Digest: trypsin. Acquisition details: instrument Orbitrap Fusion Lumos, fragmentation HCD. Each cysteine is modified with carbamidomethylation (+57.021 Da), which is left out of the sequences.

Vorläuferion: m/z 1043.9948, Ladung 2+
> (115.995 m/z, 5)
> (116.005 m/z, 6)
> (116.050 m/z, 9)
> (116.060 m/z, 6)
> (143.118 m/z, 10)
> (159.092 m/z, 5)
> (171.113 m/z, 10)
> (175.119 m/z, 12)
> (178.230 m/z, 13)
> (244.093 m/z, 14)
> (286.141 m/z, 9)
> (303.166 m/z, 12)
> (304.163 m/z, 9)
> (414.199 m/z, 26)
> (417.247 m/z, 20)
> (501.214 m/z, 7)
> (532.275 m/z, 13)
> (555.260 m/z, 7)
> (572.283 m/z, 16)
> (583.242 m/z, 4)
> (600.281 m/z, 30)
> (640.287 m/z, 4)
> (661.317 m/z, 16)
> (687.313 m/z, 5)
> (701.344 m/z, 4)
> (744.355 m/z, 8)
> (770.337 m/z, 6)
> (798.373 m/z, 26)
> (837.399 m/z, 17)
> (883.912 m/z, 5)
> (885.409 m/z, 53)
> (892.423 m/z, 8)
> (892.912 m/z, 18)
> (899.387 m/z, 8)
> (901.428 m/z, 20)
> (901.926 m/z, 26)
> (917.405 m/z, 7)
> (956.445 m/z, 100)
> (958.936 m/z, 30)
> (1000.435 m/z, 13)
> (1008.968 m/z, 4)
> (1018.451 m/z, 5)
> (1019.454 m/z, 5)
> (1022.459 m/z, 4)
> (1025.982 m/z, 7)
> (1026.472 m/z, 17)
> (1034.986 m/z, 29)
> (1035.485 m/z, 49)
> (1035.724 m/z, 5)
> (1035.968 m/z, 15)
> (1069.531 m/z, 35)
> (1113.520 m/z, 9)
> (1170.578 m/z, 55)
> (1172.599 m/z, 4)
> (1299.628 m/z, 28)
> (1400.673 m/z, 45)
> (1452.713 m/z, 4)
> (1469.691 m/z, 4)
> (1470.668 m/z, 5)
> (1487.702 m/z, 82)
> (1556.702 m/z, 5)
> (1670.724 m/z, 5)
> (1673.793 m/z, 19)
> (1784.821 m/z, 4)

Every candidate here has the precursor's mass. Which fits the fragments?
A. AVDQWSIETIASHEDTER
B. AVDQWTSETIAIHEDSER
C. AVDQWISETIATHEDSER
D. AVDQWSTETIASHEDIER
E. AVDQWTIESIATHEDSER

Option: D; peptide: AVDQWSTETIASHEDIER. Totals of matched b and y ions: 15 for A, 21 for B, 14 for C, 27 for D and 14 for E.

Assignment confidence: secure, 99%
Explained peaks: y1 = 175.119 | y2 = 304.163 | y3 = 417.247 | y4 = 532.275 | y5 = 661.317 | y6 = 798.373 | y7 = 885.409 | y8 = 956.445 | y9 = 1069.531 | y10 = 1170.578 | y11 = 1299.628 | y12 = 1400.673 | y13 = 1487.702 | y13++ = 744.355 | y14 = 1673.793 | y14++ = 837.399 | y15++ = 901.428 | y16++ = 958.936 | b2 = 171.113 | b3 = 286.141 | b4 = 414.199 | b5 = 600.281 | b6 = 687.313 | b8 = 917.405 | b9 = 1018.451 | b15 = 1670.724 | b16++ = 892.423 | y13-H2O = 1469.691 | y13-NH3 = 1470.668 | y15-NH3 = 1784.821 | y15-NH3++ = 892.912 | b8-H2O = 899.387 | b9-H2O = 1000.435 | b10-H2O = 1113.520 | a2 = 143.118 | a5 = 572.283 | p-H2O++ = 1034.986 | p-NH3++ = 1035.485 | internal DQ = 244.093 | imm W = 159.092 | y15++ isotope = 901.926 | b9 isotope = 1019.454